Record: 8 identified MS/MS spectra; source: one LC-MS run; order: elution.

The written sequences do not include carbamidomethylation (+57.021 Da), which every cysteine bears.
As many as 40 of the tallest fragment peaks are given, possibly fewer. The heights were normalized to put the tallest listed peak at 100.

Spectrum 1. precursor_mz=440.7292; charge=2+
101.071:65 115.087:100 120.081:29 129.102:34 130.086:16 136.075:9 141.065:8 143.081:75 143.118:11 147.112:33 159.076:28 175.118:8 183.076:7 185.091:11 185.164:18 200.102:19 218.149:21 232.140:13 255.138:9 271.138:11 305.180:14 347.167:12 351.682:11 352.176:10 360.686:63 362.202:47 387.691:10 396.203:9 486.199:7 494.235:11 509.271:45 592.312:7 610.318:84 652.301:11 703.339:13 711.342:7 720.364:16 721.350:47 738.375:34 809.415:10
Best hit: AAQTFGSAK, probability 99%
Precursor error: -1.3 ppm
Fragment ions: y1 = 147.112; y2 = 218.149; y3 = 305.180; y4 = 362.202; y5 = 509.271; y5^2 = 255.138; y6 = 610.318; y7 = 738.375; y8 = 809.415; b2 = 143.081; b3 = 271.138; y1-18 = 129.102; y1-17 = 130.086; y6-18 = 592.312; y7-18 = 720.364; y7-17 = 721.350; y7-18^2 = 360.686; y8-18^2 = 396.203; a2 = 115.087; int SA-18 = 141.065; int SA = 159.076; int AQ = 200.102; Imm-Q = 101.071; Imm-F = 120.081

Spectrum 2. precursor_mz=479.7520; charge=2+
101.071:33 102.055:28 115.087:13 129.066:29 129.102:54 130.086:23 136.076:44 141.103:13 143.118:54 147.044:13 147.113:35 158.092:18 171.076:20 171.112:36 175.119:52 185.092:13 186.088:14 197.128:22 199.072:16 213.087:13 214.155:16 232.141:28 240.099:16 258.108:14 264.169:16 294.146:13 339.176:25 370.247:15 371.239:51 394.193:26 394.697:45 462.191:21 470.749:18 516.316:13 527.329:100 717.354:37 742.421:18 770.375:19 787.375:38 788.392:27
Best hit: ESNTPALAR, probability 90%
Precursor error: +1.6 ppm
Fragment ions: y1 = 175.119; y5 = 527.329; y5^2 = 264.169; y7 = 742.421; y1-17 = 158.092; b2-18 = 199.072; a1 = 102.055; precursor-18^2 = 470.749

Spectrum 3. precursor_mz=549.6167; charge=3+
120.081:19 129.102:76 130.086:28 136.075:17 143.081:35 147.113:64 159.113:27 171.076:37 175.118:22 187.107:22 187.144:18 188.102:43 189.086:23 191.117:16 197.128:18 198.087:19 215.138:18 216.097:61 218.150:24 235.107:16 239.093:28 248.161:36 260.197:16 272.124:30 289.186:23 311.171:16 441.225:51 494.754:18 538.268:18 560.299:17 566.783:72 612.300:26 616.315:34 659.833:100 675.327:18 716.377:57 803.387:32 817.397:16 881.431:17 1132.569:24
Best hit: NTLSVGSGKNEAAEAAK, probability 99%
Precursor error: +0.7 ppm
Fragment ions: y1 = 147.113; y2 = 218.150; y3 = 289.186; y6 = 560.299; y8 = 803.387; y10^2 = 494.754; y11^2 = 538.268; y12 = 1132.569; y12^2 = 566.783; y13^2 = 616.315; y14^2 = 659.833; y15^2 = 716.377; b2 = 216.097; y1-18 = 129.102; y1-17 = 130.086; b2-18 = 198.087; b3-18 = 311.171; a2 = 188.102; int AA = 143.081; int SV-28 = 159.113; int SV = 187.107; int TL-28 = 187.144; int TL-18 = 197.128; int TL = 215.138; int EAA = 272.124

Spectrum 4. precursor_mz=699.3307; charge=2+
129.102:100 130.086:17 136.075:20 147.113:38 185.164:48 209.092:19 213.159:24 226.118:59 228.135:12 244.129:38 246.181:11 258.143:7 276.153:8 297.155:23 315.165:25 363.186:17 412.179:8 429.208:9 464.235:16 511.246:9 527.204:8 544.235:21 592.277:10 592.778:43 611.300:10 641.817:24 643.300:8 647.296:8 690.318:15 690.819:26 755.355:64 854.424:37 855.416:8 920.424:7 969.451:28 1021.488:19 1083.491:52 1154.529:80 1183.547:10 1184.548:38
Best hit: DKANDVGSFTSEK, probability 99%
Precursor error: -0.1 ppm
Fragment ions: y1 = 147.113; y2 = 276.153; y3 = 363.186; y4 = 464.235; y5 = 611.300; y7 = 755.355; y8 = 854.424; y9 = 969.451; y10 = 1083.491; y11 = 1154.529; y12^2 = 641.817; b2 = 244.129; b3 = 315.165; b4 = 429.208; b5 = 544.235; b6 = 643.300; y1-18 = 129.102; y1-17 = 130.086; y2-18 = 258.143; b2-18 = 226.118; b3-18 = 297.155; b4-17 = 412.179; b5-17 = 527.204; precursor-18^2 = 690.318; precursor-17^2 = 690.819

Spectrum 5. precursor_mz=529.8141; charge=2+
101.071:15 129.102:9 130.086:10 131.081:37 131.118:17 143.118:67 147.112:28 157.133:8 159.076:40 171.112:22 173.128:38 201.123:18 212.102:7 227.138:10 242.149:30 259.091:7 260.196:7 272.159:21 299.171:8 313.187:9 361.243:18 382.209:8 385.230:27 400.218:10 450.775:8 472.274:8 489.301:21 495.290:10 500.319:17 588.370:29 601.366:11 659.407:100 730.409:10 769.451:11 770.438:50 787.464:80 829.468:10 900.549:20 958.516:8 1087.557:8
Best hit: SAIQAVQTIK, probability 99%
Precursor error: +0.5 ppm
Fragment ions: y1 = 147.112; y2 = 260.196; y3 = 361.243; y4 = 489.301; y5 = 588.370; y6 = 659.407; y7 = 787.464; y8 = 900.549; y8^2 = 450.775; b2 = 159.076; b3 = 272.159; b4 = 400.218; y1-18 = 129.102; y1-17 = 130.086; y4-17 = 472.274; y7-18 = 769.451; y7-17 = 770.438; y7-18^2 = 385.230; b4-18 = 382.209; a2 = 131.081; int AV-28 = 143.118; int AV = 171.112; int IQ = 242.149; int QAV = 299.171; int AIQ = 313.187; Imm-Q = 101.071

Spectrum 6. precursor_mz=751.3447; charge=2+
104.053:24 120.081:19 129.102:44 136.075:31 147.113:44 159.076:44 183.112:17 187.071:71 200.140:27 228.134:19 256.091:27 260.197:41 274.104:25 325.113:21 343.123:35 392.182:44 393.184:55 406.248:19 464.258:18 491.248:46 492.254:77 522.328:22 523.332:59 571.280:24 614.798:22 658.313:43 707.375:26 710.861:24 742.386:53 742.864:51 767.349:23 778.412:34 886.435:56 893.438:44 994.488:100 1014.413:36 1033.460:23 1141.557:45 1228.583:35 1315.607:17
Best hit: DASSFTDASVDMKK, probability 99%
Precursor error: -1.2 ppm
Fragment ions: y1 = 147.113; y3 = 406.248; y6 = 707.375; y7 = 778.412; y8 = 893.438; y9 = 994.488; y10 = 1141.557; y10^2 = 571.280; y11 = 1228.583; y11^2 = 614.798; y12 = 1315.607; y12^2 = 658.313; b2 = 187.071; b3 = 274.104; y1-18 = 129.102; b3-18 = 256.091; b4-18 = 343.123; a2 = 159.076; Imm-M = 104.053; Imm-F = 120.081

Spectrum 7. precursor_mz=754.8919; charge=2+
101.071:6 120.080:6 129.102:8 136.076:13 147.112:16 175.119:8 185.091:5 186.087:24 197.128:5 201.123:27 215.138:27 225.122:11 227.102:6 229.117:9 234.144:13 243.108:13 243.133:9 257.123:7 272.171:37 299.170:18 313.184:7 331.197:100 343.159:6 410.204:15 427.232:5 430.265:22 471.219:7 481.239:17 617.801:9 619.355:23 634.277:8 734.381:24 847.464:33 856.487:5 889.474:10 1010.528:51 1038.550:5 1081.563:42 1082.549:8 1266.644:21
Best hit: ELGQAYLDSFIPR, probability 99%
Precursor error: +1.4 ppm
Fragment ions: y1 = 175.119; y2 = 272.171; y5 = 619.355; y6 = 734.381; y7 = 847.464; y8 = 1010.528; y9 = 1081.563; y11 = 1266.644; b2 = 243.133; b2-18 = 225.122; b4-18 = 410.204; b5-18 = 481.239; a2 = 215.138; int GQ = 186.087; int LD-28 = 201.123; int LD = 229.117; int GQA = 257.123; int LGQ = 299.170; Imm-Q = 101.071; Imm-F = 120.080; Imm-Y = 136.076

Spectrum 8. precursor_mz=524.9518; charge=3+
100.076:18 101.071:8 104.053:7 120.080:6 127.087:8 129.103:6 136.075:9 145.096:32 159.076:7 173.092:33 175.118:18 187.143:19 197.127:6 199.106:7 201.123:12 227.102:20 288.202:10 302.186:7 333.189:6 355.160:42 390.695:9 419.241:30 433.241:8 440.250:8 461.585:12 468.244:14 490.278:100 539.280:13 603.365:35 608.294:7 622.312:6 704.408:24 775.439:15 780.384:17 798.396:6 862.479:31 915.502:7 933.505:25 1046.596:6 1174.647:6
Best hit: ATPEQIASATLAMLR, probability 99%
Precursor error: -0.4 ppm
Fragment ions: y1 = 175.118; y2 = 288.202; y3 = 419.241; y4 = 490.278; y5 = 603.365; y5^2 = 302.186; y6 = 704.408; y7 = 775.439; y8 = 862.479; y9 = 933.505; y10 = 1046.596; y11 = 1174.647; b2 = 173.092; b8 = 798.396; y9-18 = 915.502; b6-18 = 622.312; b8-18 = 780.384; a2 = 145.096; int AS = 159.076; int TP = 199.106; int PE = 227.102; int PEQ = 355.160; int PEQI = 468.244; int PEQIA = 539.280; Imm-Q = 101.071; Imm-M = 104.053

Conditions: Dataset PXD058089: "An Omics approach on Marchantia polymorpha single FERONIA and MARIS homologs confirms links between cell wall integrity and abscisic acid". This one is from Marchantia polymorpha. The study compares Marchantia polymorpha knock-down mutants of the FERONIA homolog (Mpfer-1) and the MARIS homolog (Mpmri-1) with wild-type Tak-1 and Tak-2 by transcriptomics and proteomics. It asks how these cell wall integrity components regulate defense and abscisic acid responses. Thalli with rhizoids ground, urea/DTT extraction, chloroform-methanol precipitation, trypsin digest; pooled library SCX StageTip fractionation; EASY-nLC 1200 C18 nanoLC, Q Exactive Plus, data-dependent Top15 HCD. The sample: run type: fraction series; material: thallus with rhizoids; pooled conditions: Tak-1, Tak-2, Mpfer-1, Mpmri-1; extract: strong cation exchange fractionation; fraction: SCX fraction 5. Enzymatic digestion was performed using trypsin. The peptide ions were fragmented by HCD; the mass spectrometer was Q Exactive Plus.